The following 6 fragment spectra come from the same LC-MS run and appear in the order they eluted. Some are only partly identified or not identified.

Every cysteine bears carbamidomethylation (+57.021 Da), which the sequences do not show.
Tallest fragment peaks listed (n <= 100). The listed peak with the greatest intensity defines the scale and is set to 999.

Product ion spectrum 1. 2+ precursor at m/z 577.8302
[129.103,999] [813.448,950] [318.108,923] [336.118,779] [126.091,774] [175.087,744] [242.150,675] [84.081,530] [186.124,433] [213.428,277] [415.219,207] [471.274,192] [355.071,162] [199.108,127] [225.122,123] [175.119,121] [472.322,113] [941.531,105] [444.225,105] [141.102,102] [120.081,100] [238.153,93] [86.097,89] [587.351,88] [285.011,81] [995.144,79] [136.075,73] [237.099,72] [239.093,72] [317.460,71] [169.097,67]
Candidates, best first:
1. NVKPEDIK[Propionyl]R (confidence 90%)
Annotation: 84.081 = imm(K-NH3) | 86.097 = imm(L/I) | 175.119 = y1 | 186.124 = a2 | 471.274 = y7^2 | 472.322 = y3 | 587.351 = y4 | 813.448 = y6 | 941.531 = y7

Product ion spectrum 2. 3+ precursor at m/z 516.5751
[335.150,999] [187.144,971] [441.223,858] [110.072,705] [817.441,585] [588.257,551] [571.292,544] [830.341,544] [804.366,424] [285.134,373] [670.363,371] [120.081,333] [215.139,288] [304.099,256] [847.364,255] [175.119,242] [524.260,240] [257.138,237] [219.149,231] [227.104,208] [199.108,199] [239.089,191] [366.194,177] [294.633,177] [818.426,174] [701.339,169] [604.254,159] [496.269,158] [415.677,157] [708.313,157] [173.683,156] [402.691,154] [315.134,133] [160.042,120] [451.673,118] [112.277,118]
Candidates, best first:
1. HFVGM[Oxidation]LPEK[Acetyl]DCR isolated at M+1 (confidence 95%)
Annotation: 110.072 = imm(H) | 120.081 = imm(F) | 175.119 = y1 | 199.108 = int. PE-CO | 227.104 = int. PE | 257.138 = a2 | 285.134 = b2 | 294.633 = b5^2 | 335.150 = y2 | 366.194 = b3-H2O | 441.223 = b4 | 524.260 = b5-CH4SO | 588.257 = b5 | 701.339 = b6

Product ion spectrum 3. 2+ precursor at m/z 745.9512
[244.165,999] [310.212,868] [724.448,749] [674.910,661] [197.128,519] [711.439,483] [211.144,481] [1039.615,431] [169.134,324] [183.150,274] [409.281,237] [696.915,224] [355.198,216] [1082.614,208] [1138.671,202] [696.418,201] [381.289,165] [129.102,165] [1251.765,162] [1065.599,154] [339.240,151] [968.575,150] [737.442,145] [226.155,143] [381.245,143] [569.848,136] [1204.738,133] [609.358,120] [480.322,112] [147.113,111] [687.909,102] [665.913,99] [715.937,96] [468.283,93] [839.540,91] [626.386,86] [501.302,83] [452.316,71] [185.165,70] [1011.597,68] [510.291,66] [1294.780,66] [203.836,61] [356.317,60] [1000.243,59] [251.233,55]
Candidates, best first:
1. VPLVAEK[Carbamyl]PLKEPK (confidence 75%)
2. another sequence or form (confidence 25%)
Annotation: 129.102 = y1-H2O | 147.113 = y1 | 169.134 = a2 | 183.150 = int. PL-CO | 197.128 = b2 | 211.144 = int. PL | 226.155 = y2-H2O | 244.165 = y2 | 310.212 = b3 | 339.240 = int. PLK | 355.198 = y3-H2O | 381.289 = a4 | 409.281 = b4 | 468.283 = int. PLKE | 480.322 = b5 | 501.302 = y4 | 510.291 = int. PLVAE | 609.358 = b6 | 687.909 = y12-NH3^2 | 696.418 = y12^2 | 696.915 = y12^2+i | 711.439 = y6 | 737.442 = precursor-NH3^2 | 1065.599 = y9-NH3 | 1082.614 = y9 | 1294.780 = y11

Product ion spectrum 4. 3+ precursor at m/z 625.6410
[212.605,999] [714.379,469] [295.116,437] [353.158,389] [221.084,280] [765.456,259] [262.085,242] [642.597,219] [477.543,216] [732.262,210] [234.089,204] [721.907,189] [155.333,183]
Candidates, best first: no reliable match

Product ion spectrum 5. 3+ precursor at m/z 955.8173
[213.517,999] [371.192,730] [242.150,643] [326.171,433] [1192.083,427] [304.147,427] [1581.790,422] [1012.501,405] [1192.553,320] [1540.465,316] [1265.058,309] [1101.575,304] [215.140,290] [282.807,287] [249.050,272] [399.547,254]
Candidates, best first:
1. IQEITEQLDITTSEYEK[Propionyl]EKLNER (confidence 25%)
2. IQEITEQLDITTSEYEKEK[Propionyl]LNER (confidence 15%)
3. another sequence or form (confidence 60%)
Annotation, taking the likeliest candidate: 242.150 = b2 | 371.192 = b3 | 1012.501 = y16^2 | 1101.575 = y8 | 1581.790 = y12

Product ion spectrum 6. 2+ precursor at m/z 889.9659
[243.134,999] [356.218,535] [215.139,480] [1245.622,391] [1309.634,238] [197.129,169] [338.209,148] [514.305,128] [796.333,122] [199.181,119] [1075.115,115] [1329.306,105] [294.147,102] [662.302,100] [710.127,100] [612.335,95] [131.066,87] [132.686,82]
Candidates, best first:
1. EILIPVFK[Acetyl]NMADAM[Oxidation]K isolated at M+1 (confidence 65%)
2. EILIPVFK[Acetyl]NM[Oxidation]ADAMK isolated at M+1 (confidence 20%)
3. another sequence or form (confidence 15%)
Annotation, taking the likeliest candidate: 197.129 = int. PV | 215.139 = a2 | 243.134 = b2 | 294.147 = y2 | 338.209 = b3-H2O | 356.218 = b3 | 514.305 = int. PVFK[Acetyl] | 796.333 = y7 | 1245.622 = y11-CH4SO | 1309.634 = y11

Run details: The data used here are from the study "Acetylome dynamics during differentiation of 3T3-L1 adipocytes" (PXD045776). The biological material was derived from Mus musculus. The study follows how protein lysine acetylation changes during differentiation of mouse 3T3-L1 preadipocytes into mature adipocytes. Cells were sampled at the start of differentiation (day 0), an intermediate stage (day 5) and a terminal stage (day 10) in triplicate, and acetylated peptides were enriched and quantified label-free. Sample details: strain: 3T3-L1; material: differentiating adipocyte cells; extract: acetyl-lysine peptide immunoaffinity enrichment. Digested with trypsin. Recorded on Q Exactive HF.